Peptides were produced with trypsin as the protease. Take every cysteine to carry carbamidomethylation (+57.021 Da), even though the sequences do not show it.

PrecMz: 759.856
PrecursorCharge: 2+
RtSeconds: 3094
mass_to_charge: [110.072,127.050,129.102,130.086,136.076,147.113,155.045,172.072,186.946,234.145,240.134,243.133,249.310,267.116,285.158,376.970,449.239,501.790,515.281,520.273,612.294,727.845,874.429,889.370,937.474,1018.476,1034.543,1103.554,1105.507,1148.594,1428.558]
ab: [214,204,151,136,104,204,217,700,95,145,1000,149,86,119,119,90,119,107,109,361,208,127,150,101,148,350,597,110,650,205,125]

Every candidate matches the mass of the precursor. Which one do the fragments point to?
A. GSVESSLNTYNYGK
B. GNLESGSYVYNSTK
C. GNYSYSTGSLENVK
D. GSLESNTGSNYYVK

Candidate B: GNLESGSYVYNSTK. Series b and y, matched ions: 1 for A, 8 for B, 2 for C and 1 for D.

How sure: 0.99
Interpreted peaks: 172.072 is b2, 1105.507 is y10, 1018.476 is y9, 155.045 is b2-17, 612.294 is y5, 147.113 is y1, 129.102 is y1-18, 874.429 is y7, 243.133 is int(LE), 130.086 is y1-17, 449.239 is y4, 285.158 is b3, 136.076 is immonium Y